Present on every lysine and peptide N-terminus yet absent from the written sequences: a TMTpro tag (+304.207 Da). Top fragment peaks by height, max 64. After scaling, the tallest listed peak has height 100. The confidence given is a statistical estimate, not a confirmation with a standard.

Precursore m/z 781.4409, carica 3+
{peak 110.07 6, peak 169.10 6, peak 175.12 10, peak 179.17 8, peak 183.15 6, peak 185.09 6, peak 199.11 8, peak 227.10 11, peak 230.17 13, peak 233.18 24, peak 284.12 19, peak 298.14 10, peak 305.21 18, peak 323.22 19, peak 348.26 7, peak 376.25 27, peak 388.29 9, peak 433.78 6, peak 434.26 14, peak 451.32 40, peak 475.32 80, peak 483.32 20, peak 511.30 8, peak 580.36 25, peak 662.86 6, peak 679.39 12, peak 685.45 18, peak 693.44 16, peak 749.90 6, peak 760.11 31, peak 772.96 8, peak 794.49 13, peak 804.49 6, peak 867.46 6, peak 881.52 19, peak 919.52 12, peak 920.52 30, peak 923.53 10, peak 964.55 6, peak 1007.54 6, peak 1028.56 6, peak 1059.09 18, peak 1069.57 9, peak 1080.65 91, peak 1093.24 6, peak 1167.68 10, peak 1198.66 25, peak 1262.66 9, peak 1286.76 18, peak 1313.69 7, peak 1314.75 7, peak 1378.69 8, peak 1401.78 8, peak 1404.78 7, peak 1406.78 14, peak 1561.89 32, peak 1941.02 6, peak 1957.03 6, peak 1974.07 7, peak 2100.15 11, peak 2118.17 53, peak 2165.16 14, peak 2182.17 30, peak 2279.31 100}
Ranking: {"EKVN(deam)SFM(ox)STLEK": 0.99}
Modified residues: deamidation on N4 and oxidation on M7
Formula: C85[13C]21H175N17[15N]6O32S
Mass error: -0.5 ppm
Matched intensity: 34%
Bond coverage: 11 of 11
Species: Mus musculus
Ions assigned:
mz,ion
305.21,whole tag
433.78,b2++
434.26,b1
451.32,y1
483.32,b3++
580.36,y2
693.44,y3
760.11,p-CH4SO+++
794.49,y4
881.52,y5
1028.56,y6
1080.65,b4
1167.68,b5
1198.66,y8-CH4SO
1262.66,y8
1286.76,a6
1313.69,y9-CH4SO
1314.75,b6

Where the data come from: The sample was sourced from Mus musculus. Sample conditions: strain: C57BL/6J; genotype: wild type; mixed in run: ages 6, 15, 24 and 30 months. The enzyme used for digestion was trypsin. Spectrometer: Orbitrap Fusion Lumos.